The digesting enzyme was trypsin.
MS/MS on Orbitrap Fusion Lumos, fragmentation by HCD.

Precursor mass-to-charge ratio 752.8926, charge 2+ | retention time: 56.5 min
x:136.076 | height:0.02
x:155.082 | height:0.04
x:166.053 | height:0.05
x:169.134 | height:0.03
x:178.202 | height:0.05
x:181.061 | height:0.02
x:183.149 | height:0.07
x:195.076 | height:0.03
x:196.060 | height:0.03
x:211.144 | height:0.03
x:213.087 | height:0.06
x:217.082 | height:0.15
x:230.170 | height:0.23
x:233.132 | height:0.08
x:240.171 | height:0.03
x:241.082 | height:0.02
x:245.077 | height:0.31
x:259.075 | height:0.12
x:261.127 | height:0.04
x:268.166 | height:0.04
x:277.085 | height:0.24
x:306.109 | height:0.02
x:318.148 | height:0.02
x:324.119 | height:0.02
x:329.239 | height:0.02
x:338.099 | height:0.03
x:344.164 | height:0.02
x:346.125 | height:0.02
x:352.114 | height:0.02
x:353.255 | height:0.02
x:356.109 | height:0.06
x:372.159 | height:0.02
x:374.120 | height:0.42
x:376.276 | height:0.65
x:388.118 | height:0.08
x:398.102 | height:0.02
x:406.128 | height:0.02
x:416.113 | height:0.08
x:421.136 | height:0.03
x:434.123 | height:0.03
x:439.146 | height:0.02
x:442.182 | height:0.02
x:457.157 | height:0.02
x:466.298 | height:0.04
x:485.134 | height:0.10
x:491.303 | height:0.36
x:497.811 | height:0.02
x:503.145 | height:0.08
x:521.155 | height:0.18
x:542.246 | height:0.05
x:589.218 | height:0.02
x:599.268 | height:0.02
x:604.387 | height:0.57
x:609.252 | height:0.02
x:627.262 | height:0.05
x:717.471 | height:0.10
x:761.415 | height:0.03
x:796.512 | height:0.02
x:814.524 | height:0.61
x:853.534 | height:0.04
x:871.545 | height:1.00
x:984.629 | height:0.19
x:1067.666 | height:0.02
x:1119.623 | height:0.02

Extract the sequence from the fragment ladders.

A neutral mass of 1503.771 Da follows from the precursor at m/z 752.8926 with charge 2+.

Starting from water plus a proton (19.018), the y series reads from the C-terminus:
y1 376.276: +357.258 = K(+229.16)
y2 491.303: +115.027 = D
y3 604.387: +113.084 = L/I
y4 717.471: +113.084 = L/I
y5 814.524: +97.053 = P
y6 871.545: +57.021 = G
y7 984.629: +113.084 = L/I
Intact peptide (MH+) less the final y ion: 520.15 = an unresolved gap

b series | from N-terminus | start H+ (1.007):
b2 245.077: +244.070 = maybe D + E, or M(+15.99) + P; order not shown
b3 374.120: +129.043 = E
b4 521.155: +147.035 = M(+15.99)

What the steps support is <244.070>EM(+15.99)LGPLLDK(+229.16); they leave the rest open. Read L as L or I.

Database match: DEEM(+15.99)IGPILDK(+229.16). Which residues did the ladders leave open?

- DE: calculated 244.070, observed 244.070
The peptide's calculated mass is 1503.769 Da.

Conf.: very strong
Peak identities:
y1: 376.276
y2: 491.303
y3: 604.387
y4: 717.471
y5: 814.524
y6: 871.545
y7: 984.629
b2: 245.077
b3: 374.120
b4: 521.155
y5-H2O: 796.512
y6-H2O: 853.534
y8-CH4SO: 1067.666
b3-H2O: 356.109
b4-CH4SO: 457.157
b4-H2O: 503.145
b6-CH4SO: 627.262
a2: 217.082
a3: 346.125
internal-GP: 155.082
internal-PI-CO: 183.149
internal-PI: 211.144
internal-M(+15.99)I-CO: 233.132
internal-EM(+15.99)-H2O: 259.075
internal-M(+15.99)I: 261.127
internal-IGP: 268.166
internal-EM(+15.99): 277.085
internal-M(+15.99)IG: 318.148
internal-EEM(+15.99)-H2O: 388.118
internal-EEM(+15.99): 406.128
intact tag: 230.170